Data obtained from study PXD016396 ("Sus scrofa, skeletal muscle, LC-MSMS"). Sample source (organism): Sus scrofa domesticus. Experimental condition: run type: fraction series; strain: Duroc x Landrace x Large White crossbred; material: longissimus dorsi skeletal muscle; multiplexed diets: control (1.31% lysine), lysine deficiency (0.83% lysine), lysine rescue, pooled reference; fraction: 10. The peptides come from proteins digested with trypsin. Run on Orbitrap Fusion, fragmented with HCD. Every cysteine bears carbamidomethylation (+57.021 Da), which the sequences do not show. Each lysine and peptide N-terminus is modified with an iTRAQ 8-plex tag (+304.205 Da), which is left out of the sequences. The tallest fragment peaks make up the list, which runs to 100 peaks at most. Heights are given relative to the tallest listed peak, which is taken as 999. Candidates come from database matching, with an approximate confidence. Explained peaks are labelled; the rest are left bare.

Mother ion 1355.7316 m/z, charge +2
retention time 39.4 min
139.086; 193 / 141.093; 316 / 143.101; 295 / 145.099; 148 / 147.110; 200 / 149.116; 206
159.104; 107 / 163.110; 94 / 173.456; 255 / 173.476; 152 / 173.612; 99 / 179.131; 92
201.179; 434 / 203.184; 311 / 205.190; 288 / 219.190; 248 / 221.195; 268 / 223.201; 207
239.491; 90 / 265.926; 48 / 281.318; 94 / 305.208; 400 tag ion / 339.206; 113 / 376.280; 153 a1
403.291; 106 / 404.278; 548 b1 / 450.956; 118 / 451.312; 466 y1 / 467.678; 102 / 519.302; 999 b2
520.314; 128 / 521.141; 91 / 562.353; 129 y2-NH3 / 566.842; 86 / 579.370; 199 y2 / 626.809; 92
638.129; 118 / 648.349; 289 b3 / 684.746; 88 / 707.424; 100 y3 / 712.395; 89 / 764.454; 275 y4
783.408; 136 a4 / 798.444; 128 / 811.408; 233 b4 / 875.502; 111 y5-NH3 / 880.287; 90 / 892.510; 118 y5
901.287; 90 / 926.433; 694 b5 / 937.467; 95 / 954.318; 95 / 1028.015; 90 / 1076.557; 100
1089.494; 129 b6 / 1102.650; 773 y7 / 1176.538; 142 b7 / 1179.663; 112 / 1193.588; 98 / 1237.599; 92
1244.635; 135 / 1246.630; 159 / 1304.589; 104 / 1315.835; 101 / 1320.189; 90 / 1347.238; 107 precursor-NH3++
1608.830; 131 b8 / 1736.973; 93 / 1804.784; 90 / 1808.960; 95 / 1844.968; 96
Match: VDEYDYSKPIQGQQK
Est. probability: 99%
Modified residues: only the fixed ones
Elemental formula: C100[13C]21H192N29[15N]3O37
Mass error: -9.4 ppm
Cleavages seen: 13 of 14
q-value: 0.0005
Residues whose order the peaks leave open: P9-I10